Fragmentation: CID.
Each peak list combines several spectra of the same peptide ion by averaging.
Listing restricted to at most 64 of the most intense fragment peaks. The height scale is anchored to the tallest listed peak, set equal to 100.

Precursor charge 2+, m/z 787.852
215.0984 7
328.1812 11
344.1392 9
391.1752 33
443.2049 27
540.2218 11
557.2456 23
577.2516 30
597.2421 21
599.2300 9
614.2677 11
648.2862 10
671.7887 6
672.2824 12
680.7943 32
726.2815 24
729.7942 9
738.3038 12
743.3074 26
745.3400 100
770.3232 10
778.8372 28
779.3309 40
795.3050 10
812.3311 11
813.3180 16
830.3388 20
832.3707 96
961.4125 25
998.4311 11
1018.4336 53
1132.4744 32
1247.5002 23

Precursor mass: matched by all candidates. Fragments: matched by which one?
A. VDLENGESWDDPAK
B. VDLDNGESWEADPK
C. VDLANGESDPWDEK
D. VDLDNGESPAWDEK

D fits best. Matched b and y ions: 5 for A, 15 for B, 8 for C and 19 for D.

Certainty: 99%
Fragment assignments:
* 215.0984 = b2
* 328.1812 = b3
* 344.1392 = int. DLD
* 391.1752 = y3
* 443.2049 = b4
* 540.2218 = b5-NH3
* 557.2456 = b5
* 577.2516 = y4
* 597.2421 = b6-NH3
* 599.2300 = int. PAWDE
* 614.2677 = b6
* 648.2862 = y5
* 671.7887 = y12-H2O 2+
* 672.2824 = y12-NH3 2+
* 680.7943 = y12 2+
* 726.2815 = b7-NH3
* 729.7942 = y13-NH3 2+
* 738.3038 = y13 2+
* 743.3074 = b7
* 745.3400 = y6
* 778.8372 = prec-H2O 2+
* 779.3309 = prec-NH3 2+
* 812.3311 = b8-H2O
* 813.3180 = b8-NH3
* 830.3388 = b8
* 832.3707 = y7
* 961.4125 = y8
* 998.4311 = b10
* 1018.4336 = y9
* 1132.4744 = y10
* 1247.5002 = y11